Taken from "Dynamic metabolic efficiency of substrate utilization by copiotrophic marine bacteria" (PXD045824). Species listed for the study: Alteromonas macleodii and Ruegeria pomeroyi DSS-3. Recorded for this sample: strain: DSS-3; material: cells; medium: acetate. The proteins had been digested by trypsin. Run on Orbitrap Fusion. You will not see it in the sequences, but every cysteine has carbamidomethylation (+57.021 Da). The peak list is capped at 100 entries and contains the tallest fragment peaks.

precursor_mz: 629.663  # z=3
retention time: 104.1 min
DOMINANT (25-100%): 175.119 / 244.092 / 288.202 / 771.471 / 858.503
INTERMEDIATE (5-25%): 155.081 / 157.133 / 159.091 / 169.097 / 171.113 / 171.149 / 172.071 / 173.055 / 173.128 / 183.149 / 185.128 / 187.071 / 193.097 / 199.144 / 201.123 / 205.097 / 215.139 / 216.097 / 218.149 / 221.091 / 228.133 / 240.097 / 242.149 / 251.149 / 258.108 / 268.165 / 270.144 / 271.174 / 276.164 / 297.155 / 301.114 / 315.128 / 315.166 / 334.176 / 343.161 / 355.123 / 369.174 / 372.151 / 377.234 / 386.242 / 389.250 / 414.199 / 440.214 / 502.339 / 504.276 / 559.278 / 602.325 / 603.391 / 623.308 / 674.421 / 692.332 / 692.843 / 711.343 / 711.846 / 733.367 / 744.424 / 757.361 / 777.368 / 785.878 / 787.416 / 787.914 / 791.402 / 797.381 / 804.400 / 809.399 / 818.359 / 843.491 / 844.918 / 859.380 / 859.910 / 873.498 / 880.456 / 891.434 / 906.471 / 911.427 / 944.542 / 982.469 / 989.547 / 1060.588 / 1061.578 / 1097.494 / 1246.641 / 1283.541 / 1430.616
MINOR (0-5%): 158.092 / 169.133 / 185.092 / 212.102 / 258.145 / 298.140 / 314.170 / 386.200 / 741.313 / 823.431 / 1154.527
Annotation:
y(1) +R 175.12
y(2) +T 276.16
y(3) +L 389.25
y(4) +I 502.34
y(5) +T 603.39
y(6) +A 674.42
y(7) +P 771.47
y(7)++ 386.24
y(8) +S 858.50
y(9) +M 989.55
y(10) +A 1060.59
y(12) +GE 1246.64
b(2) +GD 173.06
b(3) +A 244.09
b(4) +V 343.16
b(5) +A 414.20
y(1)-NH3 158.09
y(7)-H2O++ 377.23
y(18)-H2O++ 906.47
b(7)-H2O 623.31
a(3) 216.10
a(4) 315.17
a(5) 386.20
int(GEA-H2O) 240.10
int(AVA) 242.15
int(GEA) 258.11
int(PAT) 270.14
int(NGE) 301.11
int(NGEA) 372.15
Sequence: GDAVAINGEAMSPATILTR - highly likely, 90%
Chemical formula: C79H135N23O28S
Monoisotopic mass: 1885.9568 Da
Species: Ruegeria pomeroyi
Likely also present: LHSGDLSVWSAMGEQIR/3 at m/z 629.31, with b(2) 251.15, y(2) 288.20, y(5) 602.33, y(6) 733.37, y(7) 804.40, y(8) 891.43